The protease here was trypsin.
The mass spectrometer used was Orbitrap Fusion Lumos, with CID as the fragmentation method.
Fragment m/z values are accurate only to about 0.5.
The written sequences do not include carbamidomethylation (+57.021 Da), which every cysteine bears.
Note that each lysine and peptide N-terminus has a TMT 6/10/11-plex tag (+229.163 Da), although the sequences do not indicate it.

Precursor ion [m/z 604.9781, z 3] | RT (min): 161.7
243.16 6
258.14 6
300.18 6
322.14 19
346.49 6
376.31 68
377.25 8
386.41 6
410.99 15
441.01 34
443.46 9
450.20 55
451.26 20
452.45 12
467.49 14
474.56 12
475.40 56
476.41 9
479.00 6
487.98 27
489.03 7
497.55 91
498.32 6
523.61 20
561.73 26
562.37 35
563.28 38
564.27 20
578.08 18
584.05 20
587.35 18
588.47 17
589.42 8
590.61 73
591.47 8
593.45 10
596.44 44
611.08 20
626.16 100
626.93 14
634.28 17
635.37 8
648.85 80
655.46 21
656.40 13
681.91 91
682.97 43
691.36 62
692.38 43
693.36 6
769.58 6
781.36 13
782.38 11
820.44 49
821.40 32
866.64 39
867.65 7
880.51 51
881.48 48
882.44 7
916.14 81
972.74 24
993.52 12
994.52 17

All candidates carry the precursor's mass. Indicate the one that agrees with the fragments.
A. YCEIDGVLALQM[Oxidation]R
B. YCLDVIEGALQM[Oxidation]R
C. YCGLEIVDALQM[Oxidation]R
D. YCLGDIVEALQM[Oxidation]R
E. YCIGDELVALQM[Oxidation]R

B; YCLDVIEGALQM[Oxidation]R. Number of matched b and y ions: 6 for A, 12 for B, 4 for C, 5 for D and 5 for E.

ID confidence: 99%
Fragment matches: 322.14 (y2 +M[Oxidation]R), 450.20 (y3 +Q), 563.28 (y4 +L), 634.28 (y5 +A), 691.36 (y6 +G), 346.49 (y6^2), 820.44 (y7 +E), 410.99 (y7^2), 467.49 (y8^2 +I), 781.36 (b4), 880.51 (b5 +V), 993.52 (b6 +I), 497.55 (b6^2), 561.73 (b7^2 +E), 590.61 (b8^2 +G), 626.16 (b9^2 +A), 451.26 (y3+i), 635.37 (y5+i), 821.40 (y7+i)